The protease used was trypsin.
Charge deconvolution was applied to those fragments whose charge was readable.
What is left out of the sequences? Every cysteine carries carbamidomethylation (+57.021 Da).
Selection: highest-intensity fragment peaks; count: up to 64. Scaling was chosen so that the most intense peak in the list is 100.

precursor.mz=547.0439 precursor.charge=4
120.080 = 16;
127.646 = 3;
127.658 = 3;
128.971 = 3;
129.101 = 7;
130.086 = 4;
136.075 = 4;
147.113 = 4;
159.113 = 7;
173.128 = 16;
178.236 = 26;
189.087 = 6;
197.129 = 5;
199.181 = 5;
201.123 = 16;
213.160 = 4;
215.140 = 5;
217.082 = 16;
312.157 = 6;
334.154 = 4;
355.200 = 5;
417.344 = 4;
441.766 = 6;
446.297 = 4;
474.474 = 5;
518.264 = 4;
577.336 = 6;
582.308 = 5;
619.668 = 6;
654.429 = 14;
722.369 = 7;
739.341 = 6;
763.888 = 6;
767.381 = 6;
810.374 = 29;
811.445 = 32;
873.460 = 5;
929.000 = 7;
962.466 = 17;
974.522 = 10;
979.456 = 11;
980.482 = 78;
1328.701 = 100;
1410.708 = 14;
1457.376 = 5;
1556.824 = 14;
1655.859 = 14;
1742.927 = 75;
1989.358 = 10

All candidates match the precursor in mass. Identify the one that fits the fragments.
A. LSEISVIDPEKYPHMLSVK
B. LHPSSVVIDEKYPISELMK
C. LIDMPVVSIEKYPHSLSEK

A, sequence LSEISVIDPEKYPHMLSVK. How many b and y ions does each candidate match? 11 for A, 1 for B and 1 for C.

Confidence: 99%
Peaks accounted for: y1 at 147.113, y4 at 446.297, y5 at 577.336, y7 at 811.445, y8 at 974.522, y11 at 1328.701, y12^2 at 722.369, y13 at 1556.824, y14 at 1655.859, y15 at 1742.927, b2 at 201.123, y1-18 at 129.101, y1-17 at 130.086, y4-17^2 at 215.140, b3-18 at 312.157, a2 at 173.128, int(SE-28) at 189.087, int(VI) at 213.160, int(SE) at 217.082, int(PEK) at 355.200, int(PEKY) at 518.264, imm Y at 136.075